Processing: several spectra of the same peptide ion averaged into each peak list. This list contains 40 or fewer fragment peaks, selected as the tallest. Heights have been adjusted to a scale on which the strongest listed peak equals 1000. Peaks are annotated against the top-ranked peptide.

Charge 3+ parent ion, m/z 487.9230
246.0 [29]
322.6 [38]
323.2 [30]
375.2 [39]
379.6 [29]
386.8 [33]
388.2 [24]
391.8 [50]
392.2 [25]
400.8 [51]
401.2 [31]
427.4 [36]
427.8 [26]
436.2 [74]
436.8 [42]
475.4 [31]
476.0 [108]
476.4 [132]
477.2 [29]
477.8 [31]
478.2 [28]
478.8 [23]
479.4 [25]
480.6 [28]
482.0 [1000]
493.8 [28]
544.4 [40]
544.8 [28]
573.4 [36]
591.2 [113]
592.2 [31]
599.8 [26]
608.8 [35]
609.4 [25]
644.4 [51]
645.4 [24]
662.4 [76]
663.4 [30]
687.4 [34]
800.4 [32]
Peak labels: {"482.0": "parent-H2O(3+)", "476.4": "y4", "591.2": "y5", "662.4": "y6", "544.4": "b11(2+)", "375.2": "y3", "687.4": "b7", "800.4": "b8", "592.2": "y5 13C", "663.4": "y6 13C", "477.2": "y4 13C", "493.8": "b10(2+)", "388.2": "y7(2+)"}
Ranking: {"KASLEGTLADTEAR": "99%"}
Monoisotopic mass: 1460.7471 Da
Matched intensity: 62%
Backbone bonds with an ion: 5 of 13

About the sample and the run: Organism: Danio rerio. Ion dissociation was performed by CID. Fragment m/z values are accurate only to about 0.5.